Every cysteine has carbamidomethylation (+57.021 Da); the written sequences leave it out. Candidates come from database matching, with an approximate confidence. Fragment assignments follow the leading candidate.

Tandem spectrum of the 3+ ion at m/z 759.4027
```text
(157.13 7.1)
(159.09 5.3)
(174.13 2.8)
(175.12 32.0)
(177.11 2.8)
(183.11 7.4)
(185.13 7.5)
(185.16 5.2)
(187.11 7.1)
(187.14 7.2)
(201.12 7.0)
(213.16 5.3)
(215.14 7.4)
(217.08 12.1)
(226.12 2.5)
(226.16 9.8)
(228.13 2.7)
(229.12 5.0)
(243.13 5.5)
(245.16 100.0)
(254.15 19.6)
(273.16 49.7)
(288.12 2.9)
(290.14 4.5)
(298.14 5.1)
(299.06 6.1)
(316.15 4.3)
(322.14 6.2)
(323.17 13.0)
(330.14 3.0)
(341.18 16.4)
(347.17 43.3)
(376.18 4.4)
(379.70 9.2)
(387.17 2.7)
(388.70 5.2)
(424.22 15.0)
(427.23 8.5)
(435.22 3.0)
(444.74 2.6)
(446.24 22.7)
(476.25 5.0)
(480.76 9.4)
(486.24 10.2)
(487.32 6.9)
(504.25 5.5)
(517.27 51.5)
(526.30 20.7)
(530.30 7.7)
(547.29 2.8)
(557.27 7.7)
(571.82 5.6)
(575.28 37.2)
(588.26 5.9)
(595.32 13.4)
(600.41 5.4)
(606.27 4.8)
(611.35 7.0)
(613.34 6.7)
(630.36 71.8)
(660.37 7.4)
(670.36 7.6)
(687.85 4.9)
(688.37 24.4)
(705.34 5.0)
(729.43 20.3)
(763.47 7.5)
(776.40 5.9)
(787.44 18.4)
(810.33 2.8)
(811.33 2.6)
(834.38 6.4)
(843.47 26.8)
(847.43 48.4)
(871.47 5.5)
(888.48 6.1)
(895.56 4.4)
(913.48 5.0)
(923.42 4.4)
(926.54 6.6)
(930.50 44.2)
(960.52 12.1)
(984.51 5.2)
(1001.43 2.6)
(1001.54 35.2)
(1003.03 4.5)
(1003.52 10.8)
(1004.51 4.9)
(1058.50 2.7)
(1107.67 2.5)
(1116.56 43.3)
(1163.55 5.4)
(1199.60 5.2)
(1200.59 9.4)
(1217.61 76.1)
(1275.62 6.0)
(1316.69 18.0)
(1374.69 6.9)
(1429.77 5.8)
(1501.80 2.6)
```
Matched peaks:
ion	m/z
y1+	175.12
y2+	290.14
y3+	347.17
y4+	446.24
y5+	517.27
y6+	630.36
y7+	729.43
y8+	843.47
y9+	930.50
y10+	1001.54
y11+	1116.56
y12+	1217.61
y13+	1316.69
y14+	1429.77
b2+	273.16
b4+	427.23
b5+	526.30
b6+	613.34
b7+	776.40
b8+	847.43
b9+	960.52
y3-NH3+	330.14
y9-NH3+	913.48
y10-NH3+	984.51
y12-H2O+	1199.60
y12-NH3+	1200.59
b6-H2O+	595.32
a2+	245.16
int. AL-CO	157.13
int. VT-H2O	183.11
int. AL	185.13
int. LV-CO	185.16
int. VS	187.11
int. VT	201.12
int. LV	213.16
int. TD	217.08
int. AVG	228.13
int. PGV	254.15
int. TDA	288.12
int. VTD-H2O	298.14
int. VTD	316.15
int. SYA	322.14
int. PGVS	341.18
int. SYAL	435.22
int. PGVSY	504.25
int. PGVSYA	575.28
Ranking:
1) (+26)-VFPGVSYALVTDASNVIAVGDR: favoured, 75%
2) other: outside chance, 25%
Measured neutral mass: 2275.186 Da

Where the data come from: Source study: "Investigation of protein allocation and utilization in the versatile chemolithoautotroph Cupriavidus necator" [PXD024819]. The sample comes from Cupriavidus necator H16. Experimental condition: strain: H16 (DSM 428); genome: GCA_000009285.2; material: whole cells; setting: chemostat steady state; medium: minimal medium, ammonium limitation (fructose carbon source); dilution rate: 0.20 per hour. The protease used was trypsin. Data were collected with HCD fragmentation on Q Exactive HF.